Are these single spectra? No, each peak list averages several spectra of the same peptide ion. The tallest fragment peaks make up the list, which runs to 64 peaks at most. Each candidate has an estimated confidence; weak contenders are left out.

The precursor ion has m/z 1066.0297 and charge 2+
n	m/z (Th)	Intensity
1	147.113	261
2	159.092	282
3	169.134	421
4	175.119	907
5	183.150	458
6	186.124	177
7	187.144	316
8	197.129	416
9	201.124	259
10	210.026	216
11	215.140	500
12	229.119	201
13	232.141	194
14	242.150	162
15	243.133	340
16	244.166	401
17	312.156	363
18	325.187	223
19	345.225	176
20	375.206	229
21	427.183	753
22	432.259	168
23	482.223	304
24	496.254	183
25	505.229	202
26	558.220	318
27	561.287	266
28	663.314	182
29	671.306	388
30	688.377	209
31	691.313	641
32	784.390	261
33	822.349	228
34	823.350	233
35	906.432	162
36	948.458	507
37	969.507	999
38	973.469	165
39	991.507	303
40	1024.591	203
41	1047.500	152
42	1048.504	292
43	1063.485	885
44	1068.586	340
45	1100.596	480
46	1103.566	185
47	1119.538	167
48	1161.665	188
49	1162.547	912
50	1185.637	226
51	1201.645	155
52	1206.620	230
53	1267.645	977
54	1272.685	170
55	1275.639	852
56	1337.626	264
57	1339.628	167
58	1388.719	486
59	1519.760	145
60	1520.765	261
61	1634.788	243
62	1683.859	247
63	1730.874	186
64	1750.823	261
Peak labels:
ion	m/z
y1	175.119
b2	186.124
y2	232.141
int. PVD	312.156
y3	345.225
int. PVDD	427.183
y4	432.259
int. PVDDM	558.220
int. PVDDML	671.306
y6	688.377
y8	948.458
b9	969.507
y17(2+)	973.469
y9	1063.485
b10	1068.586
y10	1162.547
y11	1275.639
y12	1388.719
y13	1519.760
y13 13C	1520.765
y14	1634.788
Best match: GKPVDDMLLVDEMQQSLGR [very strong]
Elemental formula: C89H151N25O31S2 | Matched intensity: 44% | Bonds covered: 13 of 18 | Species: Escherichia coli | Stretches of unproven order: G1-K2, P3-D5, E12-M13

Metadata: Source species: Escherichia coli. For these spectra the fragmentation method was HCD.